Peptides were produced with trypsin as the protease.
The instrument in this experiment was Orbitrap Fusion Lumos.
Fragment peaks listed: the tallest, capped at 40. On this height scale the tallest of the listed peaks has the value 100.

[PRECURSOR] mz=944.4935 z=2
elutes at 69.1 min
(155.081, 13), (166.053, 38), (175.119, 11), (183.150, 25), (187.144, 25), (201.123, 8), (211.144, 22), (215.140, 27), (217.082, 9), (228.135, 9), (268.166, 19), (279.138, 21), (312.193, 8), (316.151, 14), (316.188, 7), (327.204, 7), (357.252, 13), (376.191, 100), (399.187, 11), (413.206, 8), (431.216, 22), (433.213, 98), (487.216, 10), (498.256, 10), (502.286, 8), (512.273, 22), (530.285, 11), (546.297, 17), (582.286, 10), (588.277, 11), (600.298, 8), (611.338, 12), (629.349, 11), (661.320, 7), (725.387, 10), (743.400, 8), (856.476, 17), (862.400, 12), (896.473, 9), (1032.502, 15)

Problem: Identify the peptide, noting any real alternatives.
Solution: TITDVVNIGIGGSDLGPLM(ox)
How sure: confident
Other contenders: nothing close

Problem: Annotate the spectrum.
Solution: y1+ = 166.05, y2+ = 279.14, y3+ = 376.19, y4+ = 433.21, y5+ = 546.30, y6+ = 661.32, y9+ = 862.40, y11+ = 1032.50, b2+ = 215.14, b3+ = 316.19, b4+ = 431.22, b5+ = 530.29, b6+ = 629.35, b7+ = 743.40, b8+ = 856.48, y3-CH4SO+ = 312.19, b4-H2O+ = 413.21, b5-H2O+ = 512.27, b6-H2O+ = 611.34, b7-H2O+ = 725.39, b9-NH3+ = 896.47, a2+ = 187.14, a5+ = 502.29, int(GP) = 155.08, int(PL-CO) = 183.15, int(PL) = 211.14, int(TD) = 217.08, int(NI) = 228.14, int(LGP) = 268.17, int(TDV) = 316.15, int(VNI) = 327.20

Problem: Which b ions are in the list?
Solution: b2, b3, b4, b5, b6, b7 and b8.

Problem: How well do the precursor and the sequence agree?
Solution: With a calculated m/z of 944.4902, the error comes to +3.5 ppm.

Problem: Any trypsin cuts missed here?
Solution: Missed sites: 0.

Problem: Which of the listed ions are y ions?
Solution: y1, y2, y3, y4, y5, y6, y9 and y11.